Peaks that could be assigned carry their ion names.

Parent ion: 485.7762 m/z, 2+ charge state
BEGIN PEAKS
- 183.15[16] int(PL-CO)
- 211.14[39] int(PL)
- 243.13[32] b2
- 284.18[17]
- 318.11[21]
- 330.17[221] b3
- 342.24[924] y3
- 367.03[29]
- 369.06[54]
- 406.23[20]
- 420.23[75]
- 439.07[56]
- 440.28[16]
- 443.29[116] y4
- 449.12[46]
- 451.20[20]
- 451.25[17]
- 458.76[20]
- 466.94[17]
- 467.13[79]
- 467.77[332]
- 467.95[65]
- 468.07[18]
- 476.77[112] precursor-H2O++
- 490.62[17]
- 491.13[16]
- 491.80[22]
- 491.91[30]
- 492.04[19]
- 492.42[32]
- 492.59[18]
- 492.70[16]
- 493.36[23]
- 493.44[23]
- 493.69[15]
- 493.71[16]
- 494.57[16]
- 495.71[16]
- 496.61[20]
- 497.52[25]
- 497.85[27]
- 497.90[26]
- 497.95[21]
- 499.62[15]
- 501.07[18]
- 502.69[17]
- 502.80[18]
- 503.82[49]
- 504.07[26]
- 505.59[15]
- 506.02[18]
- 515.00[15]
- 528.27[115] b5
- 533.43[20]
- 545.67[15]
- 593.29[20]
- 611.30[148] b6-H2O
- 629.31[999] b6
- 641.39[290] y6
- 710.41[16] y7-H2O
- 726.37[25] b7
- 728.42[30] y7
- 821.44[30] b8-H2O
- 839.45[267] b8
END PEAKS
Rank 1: LESPTTPLL (very high, 99%)
Explained intensity: 69%
Cleavages seen: 6 of 8
Protein match: Thioredoxin-interacting protein (TXNIP, Q9H3M7)
Protein positions: 344-352
Organism: Homo sapiens

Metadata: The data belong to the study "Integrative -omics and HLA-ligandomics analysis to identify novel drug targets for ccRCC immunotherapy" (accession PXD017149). Derived from Homo sapiens. Conditions of this sample: material: tumor tissue; clinical group: clear cell renal cell carcinoma; extract: HLA class I peptides (W6/32 immunoprecipitation). These peptides were analyzed without prior protease digestion. Instrument: LTQ Orbitrap (fragmentation by CID).